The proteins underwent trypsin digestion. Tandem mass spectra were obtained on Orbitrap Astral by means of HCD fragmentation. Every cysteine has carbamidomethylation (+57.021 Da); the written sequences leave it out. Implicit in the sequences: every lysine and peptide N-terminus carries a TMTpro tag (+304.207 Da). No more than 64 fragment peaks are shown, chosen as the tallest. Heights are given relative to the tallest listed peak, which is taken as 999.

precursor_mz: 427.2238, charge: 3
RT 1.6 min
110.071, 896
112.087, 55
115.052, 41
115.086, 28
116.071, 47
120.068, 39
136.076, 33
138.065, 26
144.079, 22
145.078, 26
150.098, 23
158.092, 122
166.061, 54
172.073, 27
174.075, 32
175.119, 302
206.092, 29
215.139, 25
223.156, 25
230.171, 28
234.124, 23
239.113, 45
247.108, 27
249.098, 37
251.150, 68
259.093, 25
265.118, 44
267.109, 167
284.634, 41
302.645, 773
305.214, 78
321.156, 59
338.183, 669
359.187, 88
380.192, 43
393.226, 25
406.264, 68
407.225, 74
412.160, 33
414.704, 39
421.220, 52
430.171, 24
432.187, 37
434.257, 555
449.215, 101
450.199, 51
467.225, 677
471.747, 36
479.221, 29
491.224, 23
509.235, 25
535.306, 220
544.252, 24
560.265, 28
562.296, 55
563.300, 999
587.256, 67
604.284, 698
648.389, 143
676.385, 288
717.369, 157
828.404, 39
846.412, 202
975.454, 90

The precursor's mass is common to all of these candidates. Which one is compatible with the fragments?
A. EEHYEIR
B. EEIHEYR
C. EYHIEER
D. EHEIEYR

Answer: B (EEIHEYR). The matched b and y ions number 6 for A, 13 for B, 3 for C and 7 for D.

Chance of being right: 0.99
Matched peaks:
563.300	b2
110.071	H immonium
302.645	y4++
604.284	y4
467.225	y3
338.183	y2
434.257	b1
175.119	y1
676.385	b3
535.306	a2
846.412	y6
267.109	int(HE)
717.369	y5
648.389	a3
158.092	y1-NH3
449.215	y3-H2O
359.187	y5++
305.214	intact tag
407.225	b4++
251.150	int(IH)
406.264	a1
587.256	y4-NH3
321.156	y2-NH3
112.087	R-NH3 immonium
421.220	prec-H2O+++
450.199	y3-NH3
239.113	int(HE-CO)
380.192	int(EIH)
414.704	y6-H2O++
828.404	y6-H2O
249.098	int(HE-H2O)
471.747	b5++
412.160	int(HEY-H2O)
136.076	Y immonium
509.235	int(EIHE)
223.156	int(IH-CO)
430.171	int(HEY)